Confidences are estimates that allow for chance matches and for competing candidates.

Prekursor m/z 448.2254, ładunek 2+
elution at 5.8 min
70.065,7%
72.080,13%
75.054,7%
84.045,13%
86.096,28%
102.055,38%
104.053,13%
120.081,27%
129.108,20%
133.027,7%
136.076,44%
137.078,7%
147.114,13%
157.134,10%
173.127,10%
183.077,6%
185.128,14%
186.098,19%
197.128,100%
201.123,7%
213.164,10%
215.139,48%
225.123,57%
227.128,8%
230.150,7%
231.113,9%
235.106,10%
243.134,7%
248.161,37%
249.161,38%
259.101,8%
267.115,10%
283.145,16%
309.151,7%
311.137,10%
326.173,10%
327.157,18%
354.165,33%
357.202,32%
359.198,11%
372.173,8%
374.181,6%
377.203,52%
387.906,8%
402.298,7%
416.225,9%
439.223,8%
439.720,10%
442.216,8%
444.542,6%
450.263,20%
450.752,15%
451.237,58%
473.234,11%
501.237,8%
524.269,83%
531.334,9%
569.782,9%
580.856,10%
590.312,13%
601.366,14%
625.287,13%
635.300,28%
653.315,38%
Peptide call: EIEFETK
Chance of being right: 45%
Also possible: ELEFETK - 45%
Neutral mass: 894.436 Da
Marked peaks for the leading candidate: 84.045 (Imm-E-H2O); 86.096 (Imm-L/I); 102.055 (a1+); 120.081 (Imm-F); 147.114 (y1+); 215.139 (a2+); 225.123 (b2-H2O+); 230.150 (y2-H2O+); 243.134 (b2+); 248.161 (y2+); 327.157 (y5++); 354.165 (b3-H2O+); 359.198 (y3-H2O+); 372.173 (b3+); 377.203 (y3+); 439.223 (p-H2O++); 501.237 (b4-H2O+); 524.269 (y4+); 635.300 (y5-H2O+); 653.315 (y5+)

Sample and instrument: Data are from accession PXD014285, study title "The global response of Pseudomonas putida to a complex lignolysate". Organism of origin: Pseudomonas putida KT2440. Conditions of this sample: strain: KT2440; material: cell pellet; time: 10 hours. The digestion used trypsin. The mass spectrometer used for acquisition was 6550 iFunnel Q-TOF LC/MS.